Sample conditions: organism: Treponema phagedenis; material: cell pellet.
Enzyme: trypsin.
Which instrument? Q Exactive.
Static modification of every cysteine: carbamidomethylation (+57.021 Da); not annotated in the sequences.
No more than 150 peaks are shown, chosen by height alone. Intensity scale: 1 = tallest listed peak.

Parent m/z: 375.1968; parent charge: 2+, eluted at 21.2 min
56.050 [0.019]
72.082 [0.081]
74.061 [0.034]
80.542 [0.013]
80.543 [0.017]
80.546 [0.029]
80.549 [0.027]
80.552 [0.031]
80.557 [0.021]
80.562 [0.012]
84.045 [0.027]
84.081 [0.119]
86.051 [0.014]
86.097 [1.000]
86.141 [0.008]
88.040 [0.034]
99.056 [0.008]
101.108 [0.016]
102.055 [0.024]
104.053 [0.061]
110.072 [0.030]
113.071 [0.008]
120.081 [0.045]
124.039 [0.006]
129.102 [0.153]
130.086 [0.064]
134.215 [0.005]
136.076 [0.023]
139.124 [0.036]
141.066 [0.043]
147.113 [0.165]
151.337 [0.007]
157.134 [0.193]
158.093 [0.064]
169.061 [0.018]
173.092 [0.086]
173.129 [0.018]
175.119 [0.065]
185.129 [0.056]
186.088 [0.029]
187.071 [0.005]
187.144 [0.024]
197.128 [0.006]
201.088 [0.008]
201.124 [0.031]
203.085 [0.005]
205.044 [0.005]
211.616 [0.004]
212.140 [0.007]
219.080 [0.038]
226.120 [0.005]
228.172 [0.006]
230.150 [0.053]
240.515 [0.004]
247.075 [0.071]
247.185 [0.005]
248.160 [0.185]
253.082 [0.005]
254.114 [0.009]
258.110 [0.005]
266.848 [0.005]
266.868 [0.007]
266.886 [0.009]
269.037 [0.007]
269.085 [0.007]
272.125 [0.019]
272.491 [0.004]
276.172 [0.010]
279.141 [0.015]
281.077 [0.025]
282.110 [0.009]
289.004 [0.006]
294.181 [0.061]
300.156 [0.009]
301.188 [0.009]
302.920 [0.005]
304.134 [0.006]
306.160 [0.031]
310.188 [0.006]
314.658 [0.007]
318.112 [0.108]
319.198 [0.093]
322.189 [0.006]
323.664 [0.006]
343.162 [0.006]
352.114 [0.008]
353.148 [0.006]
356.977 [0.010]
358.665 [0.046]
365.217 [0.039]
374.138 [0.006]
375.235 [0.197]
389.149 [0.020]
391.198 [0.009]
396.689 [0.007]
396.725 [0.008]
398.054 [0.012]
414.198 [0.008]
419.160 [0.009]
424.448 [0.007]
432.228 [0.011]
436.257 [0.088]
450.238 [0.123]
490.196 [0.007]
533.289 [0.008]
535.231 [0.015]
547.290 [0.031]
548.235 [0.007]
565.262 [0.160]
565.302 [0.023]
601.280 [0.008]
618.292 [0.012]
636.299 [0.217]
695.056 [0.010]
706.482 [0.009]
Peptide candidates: {"LADMATK": "99%"}
Monoisotopic mass: 748.3789 Da
Explained intensity: 65%
Bonds covered: 6 of 6
Precursor neutral mass: 748.379 Da
Peak assignments: y(1) +K = 147.11, y(2) +T = 248.16, y(3) +A = 319.20, y(4) +M = 450.24, y(5) +D = 565.26, y(6) +A = 636.30, b(2) +LA = 185.13, b(3) +D = 300.16, y(1)-H2O = 129.10, y(1)-NH3 = 130.09, y(2)-H2O = 230.15, y(3)-H2O = 301.19, y(4)-H2O = 432.23, y(5)-NH3 = 548.24, y(6)-H2O = 618.29, a(2) = 157.13, internal-AT = 173.09, internal-AD = 187.07, internal-MA = 203.09, internal-DM-CO = 219.08, internal-DM = 247.08, internal-MAT = 304.13, internal-ADM = 318.11, internal-ADMA = 389.15, internal-DMAT = 419.16, imm T = 74.06, imm K-NH3 = 84.08, imm L/I = 86.10, imm D = 88.04, imm K = 101.11, imm M = 104.05